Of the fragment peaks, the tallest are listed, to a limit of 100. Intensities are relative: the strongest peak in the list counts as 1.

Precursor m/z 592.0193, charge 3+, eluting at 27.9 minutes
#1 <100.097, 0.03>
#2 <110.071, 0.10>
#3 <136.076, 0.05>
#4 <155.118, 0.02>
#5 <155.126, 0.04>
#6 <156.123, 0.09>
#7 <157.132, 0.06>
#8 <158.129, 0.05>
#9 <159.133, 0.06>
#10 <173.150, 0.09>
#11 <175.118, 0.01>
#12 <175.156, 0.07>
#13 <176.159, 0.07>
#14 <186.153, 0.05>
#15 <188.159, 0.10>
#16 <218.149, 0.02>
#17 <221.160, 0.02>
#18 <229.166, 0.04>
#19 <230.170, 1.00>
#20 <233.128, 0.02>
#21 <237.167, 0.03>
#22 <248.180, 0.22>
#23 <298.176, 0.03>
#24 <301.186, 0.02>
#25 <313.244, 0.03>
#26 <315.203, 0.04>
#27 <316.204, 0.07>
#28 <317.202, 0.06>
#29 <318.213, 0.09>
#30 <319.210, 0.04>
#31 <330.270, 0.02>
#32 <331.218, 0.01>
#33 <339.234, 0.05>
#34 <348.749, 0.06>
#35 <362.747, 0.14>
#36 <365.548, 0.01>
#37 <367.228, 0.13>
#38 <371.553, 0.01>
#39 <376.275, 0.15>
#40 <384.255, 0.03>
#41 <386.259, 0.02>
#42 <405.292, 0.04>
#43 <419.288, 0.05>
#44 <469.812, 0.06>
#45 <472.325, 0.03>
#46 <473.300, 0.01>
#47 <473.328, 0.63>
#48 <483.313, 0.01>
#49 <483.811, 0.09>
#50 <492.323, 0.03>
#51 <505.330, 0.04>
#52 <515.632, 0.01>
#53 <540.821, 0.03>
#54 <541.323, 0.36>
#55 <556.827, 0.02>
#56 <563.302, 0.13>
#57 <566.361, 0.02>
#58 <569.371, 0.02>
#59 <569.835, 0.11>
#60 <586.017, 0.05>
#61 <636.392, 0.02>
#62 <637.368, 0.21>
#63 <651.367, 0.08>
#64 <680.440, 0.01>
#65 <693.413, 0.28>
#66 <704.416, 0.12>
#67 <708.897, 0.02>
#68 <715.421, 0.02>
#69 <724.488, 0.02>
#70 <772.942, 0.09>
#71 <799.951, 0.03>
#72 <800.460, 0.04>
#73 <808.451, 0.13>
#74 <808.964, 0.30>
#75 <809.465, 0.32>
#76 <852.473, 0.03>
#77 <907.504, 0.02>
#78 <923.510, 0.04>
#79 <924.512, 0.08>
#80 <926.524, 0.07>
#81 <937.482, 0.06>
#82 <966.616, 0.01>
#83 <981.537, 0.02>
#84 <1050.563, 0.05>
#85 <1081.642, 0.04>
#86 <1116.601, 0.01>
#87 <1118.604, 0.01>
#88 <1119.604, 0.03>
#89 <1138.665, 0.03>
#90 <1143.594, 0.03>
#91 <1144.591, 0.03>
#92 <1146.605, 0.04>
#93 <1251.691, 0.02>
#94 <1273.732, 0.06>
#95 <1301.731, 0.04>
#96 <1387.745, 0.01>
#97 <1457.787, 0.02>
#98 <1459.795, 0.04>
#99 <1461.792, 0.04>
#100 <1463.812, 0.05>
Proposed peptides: {"(tmt)-HK(tmt)LEDGYPK(tmt)": 0.99}
Molecular formula: C73[13C]12H135N16[15N]3O21
Precursor error: -1.8 ppm
Share of listed intensity explained: 50%
Backbone bonds with an ion: 8 of 8
Measured neutral mass: 1773.036 Da
Assigned peaks: imm(H) = 110.071; imm(Y) = 136.076; cleaved tag = 230.170; y2²⁺ = 237.167; a1 = 339.234; b2²⁺ = 362.747; b1 = 367.228; y1 = 376.275; b3²⁺ = 419.288; y2 = 473.328; b4²⁺ = 483.811; b5²⁺ = 541.323; b6²⁺ = 569.835; precursor-H2O³⁺ = 586.017; y3 = 636.392; b7²⁺ = 651.367; y4 = 693.413; y8²⁺ = 704.416; int. K(tmt)LED = 715.421; b2 = 724.488; y6 = 937.482; b4 = 966.616; y7 = 1050.563; b5 = 1081.642; b6 = 1138.665; a7 = 1273.732; b7 = 1301.731

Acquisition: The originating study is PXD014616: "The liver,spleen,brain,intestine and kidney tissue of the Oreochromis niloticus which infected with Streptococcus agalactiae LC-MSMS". Organism of origin: Oreochromis niloticus niloticus. Sample conditions: fraction: 10. The digest was prepared with trypsin. Acquisition: HCD on Q Exactive.